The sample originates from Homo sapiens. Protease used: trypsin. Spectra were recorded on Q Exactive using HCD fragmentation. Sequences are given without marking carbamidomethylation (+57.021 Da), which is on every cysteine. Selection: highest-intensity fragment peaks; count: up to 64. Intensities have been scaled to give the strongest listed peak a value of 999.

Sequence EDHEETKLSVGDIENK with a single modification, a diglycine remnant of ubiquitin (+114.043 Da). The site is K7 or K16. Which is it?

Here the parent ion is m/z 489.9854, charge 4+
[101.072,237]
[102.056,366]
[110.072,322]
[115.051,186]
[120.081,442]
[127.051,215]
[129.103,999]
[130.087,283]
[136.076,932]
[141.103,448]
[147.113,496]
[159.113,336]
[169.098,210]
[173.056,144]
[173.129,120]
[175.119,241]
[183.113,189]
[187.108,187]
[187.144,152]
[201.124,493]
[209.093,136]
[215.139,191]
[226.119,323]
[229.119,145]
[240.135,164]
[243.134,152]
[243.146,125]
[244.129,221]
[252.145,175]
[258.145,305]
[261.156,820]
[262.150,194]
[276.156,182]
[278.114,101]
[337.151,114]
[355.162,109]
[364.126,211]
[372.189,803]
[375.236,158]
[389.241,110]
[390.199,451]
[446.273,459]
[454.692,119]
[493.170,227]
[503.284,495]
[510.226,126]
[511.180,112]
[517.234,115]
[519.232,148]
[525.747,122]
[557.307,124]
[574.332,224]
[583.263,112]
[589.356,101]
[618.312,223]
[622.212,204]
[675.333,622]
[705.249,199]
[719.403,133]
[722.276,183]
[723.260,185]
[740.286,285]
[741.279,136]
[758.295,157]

Supporting ion data: y1 at 147.113, y4 at 503.284 and y6 at 675.333. Fit: K7, not K16. The peptide is EDHEETK[+114.0429]LSVGDIENK; the site is K7.

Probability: 99%
Marked peaks: y1 = 147.113, y2 = 261.156, y3 = 390.199, y4 = 503.284, y4^2 = 252.145, y5 = 618.312, y6 = 675.333, b4 = 511.180, y1-H2O = 129.103, y1-NH3 = 130.087, y2-H2O = 243.146, y2-NH3 = 244.129, y3-H2O = 372.189, b3-H2O = 364.126, b4-H2O = 493.170, b5-H2O = 622.212, b6-H2O = 723.260, b9-H2O^2 = 583.263, a1 = 102.056, Imm-H = 110.072